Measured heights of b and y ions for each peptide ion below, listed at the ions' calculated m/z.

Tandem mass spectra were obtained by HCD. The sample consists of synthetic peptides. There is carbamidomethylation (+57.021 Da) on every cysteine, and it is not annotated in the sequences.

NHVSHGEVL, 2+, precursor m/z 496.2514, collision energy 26
(132.102) 8 (y1) | (231.170) 18 (y2) | (252.109) 22 (b2) | (316.649) 5 (b6++) | (351.178) 6 (b3) | (381.170) 100 (b7++) |
(430.704) 82 (b8++) | (439.230) 5 (y8++) | (554.293) 2 (y5) | (575.268) 4 (b5) | (632.290) 2 (b6) | (641.325) 6 (y6) |
(740.394) 17 (y7) | (761.333) 31 (b7) | (860.401) 9 (b8)

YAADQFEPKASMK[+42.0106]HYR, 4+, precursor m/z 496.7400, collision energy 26
(175.119) 2 (y1) | (235.108) 35 (b2) | (238.124) 1 (y3++) | (306.145) 1 (b3) | (323.177) 1 (y4++) | (338.182) 6 (y2) |
(387.206) 12 (y9+++) | (432.213) 2 (y6++) | (467.732) 4 (y7++) | (475.241) 8 (y3) | (479.243) 4 (y11+++) | (521.929) 12 (y12+++) |
(531.779) 6 (y8++) | (560.272) 33 (y13+++) | (580.306) 66 (y9++) | (583.951) 100 (y14+++) | (607.630) 49 (y15+++) | (644.827) 16 (y10++) |
(718.361) 63 (y11++) | (776.387) 2 (y5) | (782.390) 20 (y12++) | (839.904) 31 (y13++) | (863.419) 3 (y6) | (875.422) 6 (y14++) |
(934.456) 5 (y7) | (1159.604) 2 (y9)

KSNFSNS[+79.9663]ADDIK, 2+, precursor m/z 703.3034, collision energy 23
(147.113) 34 (y1) | (216.134) 8 (b2) | (260.197) 100 (y2) | (330.177) 5 (b3) | (375.224) 20 (y3) | (477.246) 9 (b4) |
(490.251) 7 (y4) | (561.288) 16 (y5) | (678.321) 5 (b6) | (842.329) 5 (y7) | (929.361) 18 (y8) | (1031.383) 13 (b9) |
(1076.430) 7 (y9) | (1146.410) 97 (b10) | (1190.473) 10 (y10) | (1259.494) 32 (b11) | (1277.505) 18 (y11)

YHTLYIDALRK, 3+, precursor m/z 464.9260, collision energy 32
(147.113) 11 (y1) | (208.653) 1 (y3++) | (244.171) 22 (y4++) | (301.130) 49 (b2) | (301.685) 9 (y5++) | (303.214) 6 (y2) |
(358.227) 4 (y6++) | (402.177) 18 (b3) | (416.298) 16 (y3) | (439.758) 6 (y7++) | (487.335) 45 (y4) | (496.300) 2 (y8++) |
(515.261) 28 (b4) | (546.824) 6 (y9++) | (602.362) 100 (y5) | (615.354) 3 (y10++) | (678.325) 25 (b5) | (715.446) 18 (y6) |
(791.409) 1 (b6) | (878.509) 13 (y7) | (906.436) 2 (b7) | (991.594) 2 (y8)

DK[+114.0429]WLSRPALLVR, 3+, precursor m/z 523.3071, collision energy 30
(175.119) 3 (y1) | (334.726) 1 (y6++) | (358.172) 4 (b2) | (412.777) 3 (y7++) | (450.738) 1 (b6++) | (456.293) 17 (y8++) |
(500.355) 1 (y4) | (512.835) 30 (y9++) | (544.251) 3 (b3) | (605.875) 100 (y10++) | (657.336) 1 (b4) | (668.445) 7 (y6) |
(726.944) 2 (y11++)

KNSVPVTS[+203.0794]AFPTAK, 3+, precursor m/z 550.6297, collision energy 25
(147.113) 22 (y1) | (263.653) 8 (b5++) | (363.711) 9 (b7++) | (416.250) 45 (y4) | (429.246) 100 (b4) | (526.298) 8 (b5) |
(544.285) 32 (b9++) | (563.319) 27 (y5) | (625.367) 22 (b6) | (634.356) 19 (y6) | (726.414) 7 (b7)

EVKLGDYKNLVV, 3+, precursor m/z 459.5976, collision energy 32
(118.086) 100 (y1) | (217.155) 11 (y2) | (229.118) 9 (b2) | (357.213) 6 (b3) | (467.256) 6 (b8++) | (470.297) 17 (b4) |
(524.277) 11 (b9++) | (527.319) 4 (b5) | (580.819) 8 (b10++) | (642.346) 10 (b6) | (805.409) 25 (b7) | (933.504) 20 (b8) |
(1047.547) 2 (b9)

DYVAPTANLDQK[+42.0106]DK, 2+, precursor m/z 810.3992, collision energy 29
(147.113) 2 (y1) | (262.140) 5 (y2) | (279.098) 100 (b2) | (378.166) 75 (b3) | (432.245) 6 (y3) | (449.203) 14 (b4) |
(560.304) 11 (y4) | (586.301) 52 (y10++) | (621.820) 18 (y11++) | (675.331) 13 (y5) | (788.415) 9 (y6) | (902.458) 15 (y7) |
(973.495) 14 (y8) | (1074.543) 11 (y9) | (1171.595) 95 (y10) | (1242.632) 22 (y11) | (1341.701) 3 (y12)

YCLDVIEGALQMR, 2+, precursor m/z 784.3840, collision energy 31
(175.119) 11 (y1) | (324.101) 59 (b2) | (434.218) 10 (y3) | (437.185) 10 (b3) | (547.302) 10 (y4) | (552.212) 36 (b4) |
(651.281) 10 (b5) | (675.361) 45 (y6) | (804.403) 78 (y7) | (917.487) 100 (y8) | (1016.556) 24 (y9) | (1131.583) 60 (y10) |
(1244.667) 37 (y11)

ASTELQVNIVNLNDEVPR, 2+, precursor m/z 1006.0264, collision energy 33
(175.119) 8 (y1) | (272.172) 51 (y2) | (371.240) 20 (y3) | (389.167) 19 (b4) | (500.283) 25 (y4) | (502.251) 19 (b5) |
(615.310) 10 (y5) | (630.309) 16 (b6) | (729.378) 37 (b7) | (842.437) 17 (y7) | (843.421) 11 (b8) | (956.480) 71 (y8) |
(1055.548) 99 (y9) | (1168.632) 31 (y10) | (1282.675) 100 (y11) | (1381.743) 58 (y12) | (1509.802) 28 (y13)

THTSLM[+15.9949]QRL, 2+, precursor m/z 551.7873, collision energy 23
(239.114) 80 (b2) | (340.162) 16 (b3) | (416.262) 2 (y3) | (427.194) 2 (b4) | (486.240) 9 (b8++) | (501.263) 19 (y8++) |
(540.278) 2 (b5) | (563.297) 6 (y4) | (676.381) 5 (y5) | (687.313) 3 (b6) | (763.413) 26 (y6) | (864.461) 100 (y7)

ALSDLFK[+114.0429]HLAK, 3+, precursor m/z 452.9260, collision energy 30
(147.113) 14 (y1) | (185.128) 18 (b2) | (218.150) 15 (y2) | (331.234) 9 (y3) | (429.253) 11 (y6++) | (468.293) 20 (y4) |
(485.795) 29 (y7++) | (543.309) 13 (y8++) | (586.825) 100 (y9++) | (643.367) 11 (y10++) | (710.431) 26 (y5) | (857.499) 27 (y6) |
(970.583) 5 (y7) | (1026.537) 9 (b8) | (1085.610) 2 (y8) | (1139.621) 2 (b9)